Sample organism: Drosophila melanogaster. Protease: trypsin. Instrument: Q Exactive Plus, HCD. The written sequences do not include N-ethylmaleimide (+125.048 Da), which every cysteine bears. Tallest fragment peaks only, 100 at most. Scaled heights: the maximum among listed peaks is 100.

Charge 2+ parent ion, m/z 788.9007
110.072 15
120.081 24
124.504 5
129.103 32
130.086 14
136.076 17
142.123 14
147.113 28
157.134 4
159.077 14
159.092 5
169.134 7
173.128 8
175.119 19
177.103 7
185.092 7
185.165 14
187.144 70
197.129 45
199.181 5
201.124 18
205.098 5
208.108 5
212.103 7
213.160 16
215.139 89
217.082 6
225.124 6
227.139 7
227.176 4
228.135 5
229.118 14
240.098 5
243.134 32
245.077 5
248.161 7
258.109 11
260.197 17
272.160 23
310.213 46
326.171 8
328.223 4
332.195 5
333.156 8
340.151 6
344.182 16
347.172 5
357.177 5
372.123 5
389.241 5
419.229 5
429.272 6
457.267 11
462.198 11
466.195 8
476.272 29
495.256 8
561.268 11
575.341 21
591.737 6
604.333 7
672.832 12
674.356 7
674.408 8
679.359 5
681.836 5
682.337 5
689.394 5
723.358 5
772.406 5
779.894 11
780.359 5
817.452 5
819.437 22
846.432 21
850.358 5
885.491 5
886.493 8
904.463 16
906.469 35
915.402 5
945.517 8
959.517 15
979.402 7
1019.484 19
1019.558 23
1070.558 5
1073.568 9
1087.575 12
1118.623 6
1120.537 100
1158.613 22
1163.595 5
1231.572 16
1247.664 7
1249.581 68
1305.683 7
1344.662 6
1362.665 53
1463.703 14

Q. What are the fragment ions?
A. 129.103: y1-H2O, 130.086: y1-NH3, 147.113: y1, 187.144: a2, 197.129: b2-H2O, 215.139: b2, 217.082: int TD, 225.124: int LE-H2O, 243.134: int LE, 260.197: y2, 310.213: b3-H2O, 326.171: int TLE-H2O, 328.223: b3, 344.182: int TLE, 389.241: y3, 429.272: a4, 457.267: b4, 476.272: y4, 575.341: y5, 672.832: y12-H2O 2+, 674.408: y6, 681.836: y12 2+, 682.337: y12 2+ isotope, 723.358: y13-H2O 2+, 772.406: y7-NH3, 779.894: precursor-H2O 2+, 904.463: y8, 1019.484: y9, 1120.537: y10, 1231.572: y11-H2O, 1249.581: y11, 1344.662: y12-H2O, 1362.665: y12, 1463.703: y13

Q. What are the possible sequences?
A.
1. ITLETDDDVVSEIK	0.99